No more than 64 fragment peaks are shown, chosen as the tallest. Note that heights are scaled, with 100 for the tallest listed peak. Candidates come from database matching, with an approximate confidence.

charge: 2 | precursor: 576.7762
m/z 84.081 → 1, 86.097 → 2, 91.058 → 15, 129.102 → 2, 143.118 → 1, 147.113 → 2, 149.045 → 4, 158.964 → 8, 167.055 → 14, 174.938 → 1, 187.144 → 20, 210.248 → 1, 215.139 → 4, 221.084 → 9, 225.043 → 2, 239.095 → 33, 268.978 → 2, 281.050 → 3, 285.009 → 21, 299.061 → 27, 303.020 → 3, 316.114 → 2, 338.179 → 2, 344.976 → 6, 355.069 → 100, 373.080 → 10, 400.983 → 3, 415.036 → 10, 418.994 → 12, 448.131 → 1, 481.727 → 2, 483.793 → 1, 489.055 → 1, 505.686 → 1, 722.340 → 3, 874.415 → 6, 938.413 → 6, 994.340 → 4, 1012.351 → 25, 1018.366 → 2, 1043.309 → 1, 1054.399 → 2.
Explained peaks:
147.113 → y1 +K
722.340 → y6
938.413 → y8 +SE
215.139 → b2 +TI
129.102 → y1-H2O
874.415 → y8-CH4SO
187.144 → a2
84.081 → imm. K-NH3
86.097 → imm. L/I
Suggested sequence: TISEGEEM[Oxidation]LK
Posterior probability: 90%
PTMs: oxidation on M8
Molecular formula: C47H81N11O20S
Theoretical neutral mass: 1151.5380 Da
Error: -0.1 ppm
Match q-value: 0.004
Source protein: DNA primase DnaG (dnaG, A0A060HGP2)
Neutral mass: 1151.538 Da
Order taken from the database: T1-I2, S3-E4, G5-L9

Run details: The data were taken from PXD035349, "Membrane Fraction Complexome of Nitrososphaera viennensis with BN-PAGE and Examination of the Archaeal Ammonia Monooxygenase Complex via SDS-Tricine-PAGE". Species of origin: Nitrososphaera viennensis EN76. The sample: strain: EN76; material: membrane fraction; medium: freshwater medium with ammonium chloride and pyruvate; setting: continuous bioreactor culture; extract: n-dodecyl-beta-D-maltoside solubilised membrane proteins, gel bands. Enzymatic digestion was performed using trypsin. Source instrument: Q Exactive HF. Charge deconvolution was applied to those fragments whose charge was readable.